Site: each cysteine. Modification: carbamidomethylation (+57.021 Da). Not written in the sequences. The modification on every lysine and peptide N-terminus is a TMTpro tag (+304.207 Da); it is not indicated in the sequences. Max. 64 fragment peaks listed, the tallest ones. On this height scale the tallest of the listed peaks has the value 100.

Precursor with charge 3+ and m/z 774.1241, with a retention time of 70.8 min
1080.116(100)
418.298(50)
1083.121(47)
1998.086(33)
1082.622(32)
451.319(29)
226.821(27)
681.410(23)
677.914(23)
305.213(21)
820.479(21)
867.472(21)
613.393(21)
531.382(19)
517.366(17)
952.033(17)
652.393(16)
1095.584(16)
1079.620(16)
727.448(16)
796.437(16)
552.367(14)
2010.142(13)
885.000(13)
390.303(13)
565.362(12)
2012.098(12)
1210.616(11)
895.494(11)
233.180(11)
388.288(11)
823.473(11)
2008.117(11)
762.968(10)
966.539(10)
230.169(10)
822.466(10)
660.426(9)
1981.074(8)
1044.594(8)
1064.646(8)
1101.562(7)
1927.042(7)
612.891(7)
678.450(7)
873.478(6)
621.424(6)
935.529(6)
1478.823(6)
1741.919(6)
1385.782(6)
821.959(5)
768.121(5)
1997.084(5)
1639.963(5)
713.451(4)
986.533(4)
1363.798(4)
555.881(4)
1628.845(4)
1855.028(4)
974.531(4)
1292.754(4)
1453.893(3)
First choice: IIFKDEVADETK
Probability correct: 99%
Modifications: only the fixed ones
Molecular formula: C87[13C]21H177N17[15N]6O31
Calculated mass: 2319.3507 Da
Precursor error: -0.1 ppm
Explained intensity: 46%
Bonds covered: 11 of 11
Order not shown by the fragments: none
Peak labels: y1 451.32; y2 552.37; y3 681.41; y4 796.44; y5 867.47; y6 966.54; y7 1095.58; y8 1210.62; y9++ 821.96; y10++ 895.49; y11++ 952.03; b1 418.30; b2 531.38; b3 678.45; b4++ 555.88; b5++ 613.39; b6++ 677.91; b7 1453.89; b7++ 727.45; b8++ 762.97; b9 1639.96; b9++ 820.48; b10++ 885.00; b11++ 935.53; a1 390.30; parent-H2O+++ 768.12; cleaved tag 305.21; y9++ isotope 822.47

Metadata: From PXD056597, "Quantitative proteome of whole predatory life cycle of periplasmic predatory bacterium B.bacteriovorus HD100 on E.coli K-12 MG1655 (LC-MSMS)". In terms of species, the sample is from Bdellovibrio bacteriovorus HD100. Experimental condition: strain: HD100 and K-12 MG1655; material: cell pellet; genotype: wild type; medium: Ca/HEPES buffer. The peptides come from proteins digested with trypsin. The data come from Orbitrap Fusion Lumos.